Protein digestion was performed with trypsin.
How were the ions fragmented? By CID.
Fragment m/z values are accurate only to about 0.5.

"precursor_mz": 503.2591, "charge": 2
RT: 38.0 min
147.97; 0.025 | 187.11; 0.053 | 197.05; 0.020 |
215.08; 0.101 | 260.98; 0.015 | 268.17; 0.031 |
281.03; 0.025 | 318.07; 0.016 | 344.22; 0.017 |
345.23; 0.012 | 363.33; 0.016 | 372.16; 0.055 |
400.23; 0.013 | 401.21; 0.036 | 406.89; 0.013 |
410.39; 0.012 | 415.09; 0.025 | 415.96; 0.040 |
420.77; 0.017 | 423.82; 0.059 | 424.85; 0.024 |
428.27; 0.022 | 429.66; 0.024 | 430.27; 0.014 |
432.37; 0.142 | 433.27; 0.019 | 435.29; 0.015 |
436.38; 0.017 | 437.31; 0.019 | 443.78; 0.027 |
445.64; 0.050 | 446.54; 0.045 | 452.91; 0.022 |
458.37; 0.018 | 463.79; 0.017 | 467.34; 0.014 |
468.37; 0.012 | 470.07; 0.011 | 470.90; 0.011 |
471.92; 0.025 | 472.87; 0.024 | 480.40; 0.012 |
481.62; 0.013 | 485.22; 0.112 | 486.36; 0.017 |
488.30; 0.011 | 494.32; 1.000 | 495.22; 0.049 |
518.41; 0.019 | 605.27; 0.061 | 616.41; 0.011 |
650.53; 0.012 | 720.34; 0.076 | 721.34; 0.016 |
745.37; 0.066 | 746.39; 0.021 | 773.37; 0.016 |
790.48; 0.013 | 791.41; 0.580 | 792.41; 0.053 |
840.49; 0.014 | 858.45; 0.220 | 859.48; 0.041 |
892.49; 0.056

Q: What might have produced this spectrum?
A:
- LTADSKEIE (very high)

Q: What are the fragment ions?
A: 147.97 [y1] | 187.11 [a2] | 215.08 [b2] | 268.17 [b3-H2O] | 372.16 [y3-H2O] | 401.21 [b4] | 494.32 [prec-H2O²⁺] | 605.27 [y5] | 720.34 [y6] | 721.34 [y6 iso1] | 745.37 [b7] | 746.39 [b7 iso1] | 791.41 [y7] | 792.41 [y7 iso1] | 858.45 [b8] | 859.48 [b8 iso1] | 892.49 [y8]